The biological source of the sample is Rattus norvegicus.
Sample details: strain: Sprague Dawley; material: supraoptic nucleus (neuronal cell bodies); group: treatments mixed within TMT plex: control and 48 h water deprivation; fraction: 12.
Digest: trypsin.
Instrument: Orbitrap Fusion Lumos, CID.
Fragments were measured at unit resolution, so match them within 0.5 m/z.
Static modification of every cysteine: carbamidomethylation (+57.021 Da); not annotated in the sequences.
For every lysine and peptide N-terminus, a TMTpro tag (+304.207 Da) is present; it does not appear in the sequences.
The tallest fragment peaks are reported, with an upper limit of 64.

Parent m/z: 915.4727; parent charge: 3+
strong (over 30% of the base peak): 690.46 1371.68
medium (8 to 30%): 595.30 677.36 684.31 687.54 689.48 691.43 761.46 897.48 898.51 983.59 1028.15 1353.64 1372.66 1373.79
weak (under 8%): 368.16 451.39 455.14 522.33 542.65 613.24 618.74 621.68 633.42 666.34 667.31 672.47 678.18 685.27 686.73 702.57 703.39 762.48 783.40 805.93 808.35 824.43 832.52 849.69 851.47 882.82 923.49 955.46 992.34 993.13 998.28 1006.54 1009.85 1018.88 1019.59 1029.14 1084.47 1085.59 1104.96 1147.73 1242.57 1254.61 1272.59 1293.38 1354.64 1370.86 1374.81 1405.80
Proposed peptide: AT(+79.97)PATEESTVPAAQSSAAPAAK - 0.80 / ATPAT(+79.97)EESTVPAAQSSAAPAAK - 0.10
Observed mass: 2743.396 Da
Fragment ions under the best match:
y1: 451.39
y2: 522.33
y4-H2O: 672.47
y12^2: 687.54
y4: 690.46
y4 M+1: 691.43
y5: 761.46
y5 M+1: 762.48
b5-H2O: 808.35
y6: 832.52
b6: 955.46
b17-H2O^2: 983.59
y8: 1006.54
b18^2: 1028.15
b7: 1084.47
b9-H2O: 1254.61
b9: 1272.59
b10-H2O: 1353.64
b10-H2O M+1: 1354.64
b11-H3PO4: 1370.86
b10: 1371.68
b10 M+1: 1372.66